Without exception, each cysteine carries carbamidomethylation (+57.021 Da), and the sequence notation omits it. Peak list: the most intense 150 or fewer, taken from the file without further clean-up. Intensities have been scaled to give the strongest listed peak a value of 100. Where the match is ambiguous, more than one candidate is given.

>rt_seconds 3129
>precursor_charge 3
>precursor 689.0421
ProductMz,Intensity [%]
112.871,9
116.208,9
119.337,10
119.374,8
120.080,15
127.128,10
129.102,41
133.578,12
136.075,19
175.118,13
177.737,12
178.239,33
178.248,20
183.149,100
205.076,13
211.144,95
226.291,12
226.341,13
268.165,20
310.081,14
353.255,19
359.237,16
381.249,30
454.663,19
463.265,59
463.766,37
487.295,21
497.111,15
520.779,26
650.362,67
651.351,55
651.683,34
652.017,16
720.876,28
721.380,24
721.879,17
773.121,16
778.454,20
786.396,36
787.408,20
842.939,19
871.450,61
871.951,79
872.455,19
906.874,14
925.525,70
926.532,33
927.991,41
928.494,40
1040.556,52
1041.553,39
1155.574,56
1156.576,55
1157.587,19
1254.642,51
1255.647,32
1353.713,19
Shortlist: {"LPIGLMSVVDN(+0.98)FKYQALR": "99%"}
Modifications: deamidation on N11; Backbone bonds with an ion: 16 of 17; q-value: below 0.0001; Precursor neutral mass: 2064.104 Da; Stretches of unproven order: A16-L17
Identified fragments: imm(F) at 120.080, imm(Y) at 136.075, y1 at 175.118, a2 at 183.149, b2 at 211.144, int(PIG) at 268.165, a4 at 353.255, y3 at 359.237, b4 at 381.249, y7^2 at 463.265, y7^2 iso1 at 463.766, y4 at 487.295, y8^2 at 520.779, y5 at 650.362, y17^3 at 651.351, y17^3 iso1 at 651.683, y17^3 iso2 at 652.017, y12^2 at 720.876, y12^2 iso1 at 721.380, y12^2 iso2 at 721.879, y6 at 778.454, y13^2 at 786.396, y14^2 at 842.939, y15^2 at 871.450, y15^2 iso1 at 871.951, y15^2 iso2 at 872.455, y7 at 925.525, y7 iso1 at 926.532, y16^2 at 927.991, y16^2 iso1 at 928.494, y8 at 1040.556, y8 iso1 at 1041.553, y9 at 1155.574, y9 iso1 at 1156.576, y9 iso2 at 1157.587, y10 at 1254.642, y10 iso1 at 1255.647, y11 at 1353.713

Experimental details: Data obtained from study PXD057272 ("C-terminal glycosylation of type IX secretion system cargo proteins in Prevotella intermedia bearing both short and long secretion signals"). Species of origin: Prevotella intermedia ATCC 25611 = DSM 20706. Recorded for this sample: strain: ATCC 25611; medium: brain-heart infusion and tryptic soy broth with hemin, vitamin K and cysteine; time: 24 h growth. Digestion was done with trypsin. The instrument was Orbitrap Fusion Lumos, and the fragmentation method was HCD.